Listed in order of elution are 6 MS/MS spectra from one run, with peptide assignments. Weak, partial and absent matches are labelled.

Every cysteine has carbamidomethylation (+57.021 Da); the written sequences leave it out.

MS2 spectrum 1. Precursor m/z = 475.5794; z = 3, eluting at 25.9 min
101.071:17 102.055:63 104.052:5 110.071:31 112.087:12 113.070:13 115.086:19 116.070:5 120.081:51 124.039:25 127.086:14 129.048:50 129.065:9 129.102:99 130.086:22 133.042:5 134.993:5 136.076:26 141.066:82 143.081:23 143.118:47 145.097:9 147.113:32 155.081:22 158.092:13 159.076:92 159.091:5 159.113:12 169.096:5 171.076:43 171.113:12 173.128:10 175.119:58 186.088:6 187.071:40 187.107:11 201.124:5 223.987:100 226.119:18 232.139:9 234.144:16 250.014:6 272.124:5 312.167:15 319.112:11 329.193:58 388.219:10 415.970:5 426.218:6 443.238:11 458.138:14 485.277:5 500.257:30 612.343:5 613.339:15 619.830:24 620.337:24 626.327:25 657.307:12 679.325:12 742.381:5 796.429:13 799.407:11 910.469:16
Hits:
  GDLGEKGERGPPGR, low, 60%
Fragment annotation: {"Imm-E": 102.055, "Imm-R-NH3": 112.087, "y1-NH3": 158.092, "y1": 175.119, "y2": 232.139, "y3-NH3": 312.167, "y3": 329.193, "b7": 657.307}

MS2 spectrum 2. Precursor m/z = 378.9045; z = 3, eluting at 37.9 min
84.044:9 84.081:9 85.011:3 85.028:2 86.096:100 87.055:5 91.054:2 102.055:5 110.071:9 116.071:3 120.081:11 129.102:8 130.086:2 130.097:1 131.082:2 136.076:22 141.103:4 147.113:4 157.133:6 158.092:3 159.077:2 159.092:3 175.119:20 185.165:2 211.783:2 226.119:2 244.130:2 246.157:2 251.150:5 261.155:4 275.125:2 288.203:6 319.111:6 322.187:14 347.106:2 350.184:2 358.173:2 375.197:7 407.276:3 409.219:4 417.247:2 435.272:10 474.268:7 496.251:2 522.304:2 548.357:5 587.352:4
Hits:
  IVFAGVILFR, fairly high, 90%
Monoisotopic mass: 1133.6961 Da
Fragment annotation: {"Imm-L/I": 86.096, "Imm-F": 120.081, "y1-NH3": 158.092, "y1": 175.119, "a2": 185.165, "y2": 322.187, "y3": 435.272, "y4": 548.357, "b6": 587.352}

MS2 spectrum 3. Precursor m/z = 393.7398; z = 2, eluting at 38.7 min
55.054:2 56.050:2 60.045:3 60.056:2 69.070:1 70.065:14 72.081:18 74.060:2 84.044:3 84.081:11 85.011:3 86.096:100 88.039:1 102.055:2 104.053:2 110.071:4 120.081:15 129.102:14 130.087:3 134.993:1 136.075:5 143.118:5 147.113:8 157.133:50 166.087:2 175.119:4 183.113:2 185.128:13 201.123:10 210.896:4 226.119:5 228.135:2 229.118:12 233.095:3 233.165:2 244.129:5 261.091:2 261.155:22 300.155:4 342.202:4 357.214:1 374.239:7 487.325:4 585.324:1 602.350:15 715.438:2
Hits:
  ALDLINK, high, 99%
Monoisotopic mass: 785.4647 Da
Fragment annotation: {"Imm-K-NH3": 84.081, "Imm-L/I": 86.096, "Imm-D": 88.039, "y1-H2O": 129.102, "y1-NH3": 130.087, "y1": 147.113, "a2": 157.133, "b2": 185.128, "internal LD-CO": 201.123, "internal IN": 228.135, "internal LD": 229.118, "y2-NH3": 244.129, "y2": 261.155, "b3": 300.155, "internal LDL": 342.202, "y3-NH3": 357.214, "y3": 374.239, "y4": 487.325, "y5-NH3": 585.324, "y5": 602.350, "y6": 715.438}

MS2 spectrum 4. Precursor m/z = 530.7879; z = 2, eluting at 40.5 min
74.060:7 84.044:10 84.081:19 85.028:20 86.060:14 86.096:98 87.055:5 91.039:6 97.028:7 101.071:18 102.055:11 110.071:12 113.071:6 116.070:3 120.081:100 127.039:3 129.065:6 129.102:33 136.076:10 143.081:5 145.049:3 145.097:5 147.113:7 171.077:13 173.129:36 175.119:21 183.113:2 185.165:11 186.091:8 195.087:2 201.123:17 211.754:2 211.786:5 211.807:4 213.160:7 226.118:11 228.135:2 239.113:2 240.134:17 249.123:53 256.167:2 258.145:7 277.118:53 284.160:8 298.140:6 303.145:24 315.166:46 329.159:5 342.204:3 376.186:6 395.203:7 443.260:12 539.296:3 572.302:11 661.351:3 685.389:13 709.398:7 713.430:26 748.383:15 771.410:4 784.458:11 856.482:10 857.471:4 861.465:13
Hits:
  FEVIEKPQA, high, 99%
Monoisotopic mass: 1059.5601 Da
Fragment annotation: {"Imm-E-H2O": 84.044, "Imm-K-NH3": 84.081, "Imm-L/I": 86.096, "Imm-Q": 101.071, "Imm-E": 102.055, "Imm-F": 120.081, "internal VI-CO": 185.165, "internal VI": 213.160, "internal PQ": 226.118, "internal EK-H2O": 240.134, "a2": 249.123, "internal EK": 258.145, "b2": 277.118, "y3-NH3": 298.140, "y3": 315.166, "internal EVI": 342.204, "b3": 376.186, "y4": 443.260, "y5": 572.302, "y6": 685.389, "y7": 784.458}

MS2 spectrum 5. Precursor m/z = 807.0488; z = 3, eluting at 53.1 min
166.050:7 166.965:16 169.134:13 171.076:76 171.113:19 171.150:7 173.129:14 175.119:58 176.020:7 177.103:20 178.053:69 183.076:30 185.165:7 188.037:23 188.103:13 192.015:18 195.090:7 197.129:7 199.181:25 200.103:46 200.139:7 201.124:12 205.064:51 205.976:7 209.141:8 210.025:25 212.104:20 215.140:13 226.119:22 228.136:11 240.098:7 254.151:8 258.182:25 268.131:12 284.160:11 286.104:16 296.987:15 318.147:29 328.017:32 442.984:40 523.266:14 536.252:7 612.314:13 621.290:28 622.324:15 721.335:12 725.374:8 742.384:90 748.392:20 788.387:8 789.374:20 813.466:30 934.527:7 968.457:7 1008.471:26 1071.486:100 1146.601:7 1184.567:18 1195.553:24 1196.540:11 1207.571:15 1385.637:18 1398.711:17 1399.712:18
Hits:
  [Gln->pyro-Glu]-QASASQAVGETYHASGAELAGFQR, low, 45%
Fragment annotation: {"b2-NH3": 166.050, "y1": 175.119, "b2": 183.076, "y12^2+": 622.324}

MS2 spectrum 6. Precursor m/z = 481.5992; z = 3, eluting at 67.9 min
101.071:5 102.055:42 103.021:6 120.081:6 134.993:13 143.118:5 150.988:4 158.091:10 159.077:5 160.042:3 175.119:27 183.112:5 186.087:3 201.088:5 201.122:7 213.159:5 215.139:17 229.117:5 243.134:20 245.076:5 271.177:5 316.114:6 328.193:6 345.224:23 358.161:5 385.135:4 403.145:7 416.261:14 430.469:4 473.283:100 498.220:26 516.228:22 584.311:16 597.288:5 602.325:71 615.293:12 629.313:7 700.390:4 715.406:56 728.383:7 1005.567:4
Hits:
  LSAEDLVLEGAGLR, high, 99%
Monoisotopic mass: 1441.7777 Da
Fragment annotation: {"Imm-E": 102.055, "y1-NH3": 158.091, "internal SA": 159.077, "y1": 175.119, "b2-H2O": 183.112, "internal GAG": 186.087, "internal AE": 201.088, "b2": 201.122, "internal LV": 213.159, "internal LE-CO": 215.139, "internal DL": 229.117, "internal LE": 243.134, "internal ED": 245.076, "y2-NH3": 271.177, "internal AED": 316.114, "y3": 345.224, "internal EDL": 358.161, "internal SAED": 403.145, "y4": 416.261, "y5": 473.283, "b5-H2O": 498.220, "b5": 516.228, "y6-H2O": 584.311, "y6": 602.325, "b6": 629.313, "a7": 700.390, "y7": 715.406, "b7": 728.383}

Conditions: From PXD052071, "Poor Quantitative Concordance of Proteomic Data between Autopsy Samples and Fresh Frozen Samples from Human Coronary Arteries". Biological source: Homo sapiens. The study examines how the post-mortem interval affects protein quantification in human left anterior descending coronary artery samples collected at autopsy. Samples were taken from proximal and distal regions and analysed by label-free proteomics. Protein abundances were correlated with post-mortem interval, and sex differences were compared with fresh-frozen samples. Protein digestion was performed with trypsin. Instrument = Q Exactive HF; fragmentation = HCD.